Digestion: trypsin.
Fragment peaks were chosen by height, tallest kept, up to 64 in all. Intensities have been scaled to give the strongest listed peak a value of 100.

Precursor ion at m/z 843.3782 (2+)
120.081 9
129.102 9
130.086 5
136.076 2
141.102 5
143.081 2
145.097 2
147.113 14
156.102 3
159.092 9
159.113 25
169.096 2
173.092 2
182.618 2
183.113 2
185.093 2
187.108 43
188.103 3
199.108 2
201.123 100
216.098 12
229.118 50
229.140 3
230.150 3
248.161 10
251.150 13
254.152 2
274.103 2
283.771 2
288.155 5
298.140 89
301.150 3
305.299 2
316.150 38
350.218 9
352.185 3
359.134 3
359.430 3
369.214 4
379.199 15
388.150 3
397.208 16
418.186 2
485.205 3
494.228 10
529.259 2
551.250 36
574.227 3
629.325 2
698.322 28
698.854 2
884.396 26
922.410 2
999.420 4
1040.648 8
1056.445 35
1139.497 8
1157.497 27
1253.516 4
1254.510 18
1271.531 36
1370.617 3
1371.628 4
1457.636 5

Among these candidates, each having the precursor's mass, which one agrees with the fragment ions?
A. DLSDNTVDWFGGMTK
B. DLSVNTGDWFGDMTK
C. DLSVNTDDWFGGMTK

It is B, DLSVNTGDWFGDMTK. Match counts for b and y ions: 7 for A, 16 for B and 11 for C.

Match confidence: 99%
Annotated peaks: 120.08 Imm-F; 129.10 y1-H2O; 130.09 y1-NH3; 147.11 y1; 159.09 Imm-W; 159.11 int. SV-CO; 169.10 int. SV-H2O; 187.11 int. SV; 188.10 int. NT-CO; 201.12 a2; 216.10 int. NT; 229.12 b2; 230.15 y2-H2O; 248.16 y2; 274.10 int. TGD; 288.16 a3; 298.14 b3-H2O; 301.15 int. SVN; 316.15 b3; 359.13 int. GDW; 379.20 y3; 388.15 int. NTGD; 397.21 b4-H2O; 494.23 y4; 529.26 b5; 551.25 y5; 698.32 y6; 884.40 y7; 999.42 y8; 1056.45 y9; 1157.50 y10; 1253.52 y11-H2O; 1254.51 y11-NH3; 1271.53 y11; 1370.62 y12; 1371.63 y12 isotope; 1457.64 y13